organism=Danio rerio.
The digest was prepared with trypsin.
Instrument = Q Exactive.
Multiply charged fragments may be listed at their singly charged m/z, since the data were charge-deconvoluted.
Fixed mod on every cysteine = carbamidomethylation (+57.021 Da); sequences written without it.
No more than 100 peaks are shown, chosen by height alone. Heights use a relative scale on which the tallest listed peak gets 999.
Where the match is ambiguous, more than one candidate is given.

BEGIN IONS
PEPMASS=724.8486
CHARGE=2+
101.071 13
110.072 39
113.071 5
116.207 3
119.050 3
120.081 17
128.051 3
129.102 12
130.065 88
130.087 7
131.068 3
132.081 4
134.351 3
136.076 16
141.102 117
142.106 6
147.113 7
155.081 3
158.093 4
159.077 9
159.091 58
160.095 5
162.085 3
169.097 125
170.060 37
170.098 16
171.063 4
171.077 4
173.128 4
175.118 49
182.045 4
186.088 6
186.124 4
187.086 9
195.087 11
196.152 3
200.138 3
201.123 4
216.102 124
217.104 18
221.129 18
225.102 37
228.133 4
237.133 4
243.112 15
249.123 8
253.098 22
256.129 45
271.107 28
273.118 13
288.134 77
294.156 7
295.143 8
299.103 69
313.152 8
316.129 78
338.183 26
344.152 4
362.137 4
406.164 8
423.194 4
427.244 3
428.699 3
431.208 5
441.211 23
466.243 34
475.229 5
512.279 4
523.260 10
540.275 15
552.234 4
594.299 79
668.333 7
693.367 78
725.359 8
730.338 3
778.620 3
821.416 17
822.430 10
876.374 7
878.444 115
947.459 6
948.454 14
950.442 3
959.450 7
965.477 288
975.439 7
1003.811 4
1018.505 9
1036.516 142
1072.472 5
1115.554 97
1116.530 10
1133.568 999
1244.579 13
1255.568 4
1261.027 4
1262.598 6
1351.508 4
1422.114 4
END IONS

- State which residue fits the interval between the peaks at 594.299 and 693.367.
  Peak-to-peak difference 99.068; matches valine (V), residue mass 99.068.

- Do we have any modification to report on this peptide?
  Negative.

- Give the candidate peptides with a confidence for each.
  - WEPASGQVQQYR - 99%

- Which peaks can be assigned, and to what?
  {"1133.568": "y10", "965.477": "y8", "1036.516": "y9", "169.097": "internal PA", "141.102": "internal PA-CO", "878.444": "y7", "1115.554": "y10-H2O", "594.299": "y4", "316.129": "b2", "693.367": "y5", "288.134": "a2", "159.091": "imm W", "175.118": "y1", "256.129": "internal PAS", "466.243": "y3", "338.183": "y2", "441.211": "internal PASGQ", "136.076": "imm Y", "170.098": "internal PA isotope", "540.275": "internal PASGQV", "948.454": "y8-NH3", "273.118": "internal SGQ", "101.071": "imm Q", "1018.505": "y9-H2O", "159.077": "internal AS", "313.152": "internal PASG", "947.459": "y8-H2O", "186.088": "internal GQ", "142.106": "internal PA-CO isotope", "160.095": "imm W isotope", "228.133": "internal QV", "158.093": "y1-NH3", "200.138": "internal QV-CO"}

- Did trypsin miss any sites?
  No, none.

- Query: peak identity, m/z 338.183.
  m/z 338.183: y2, the last 2 residues (YR), charge 1+.

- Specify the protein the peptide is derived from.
  Collagen alpha-1(XII) chain (col12a1b, A0A8M6YUY1), residues 2501 to 2512; the same sequence is also encoded elsewhere (other genes: 1).

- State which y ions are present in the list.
  y1, y2, y3, y4, y5, y7, y8, y9 and y10.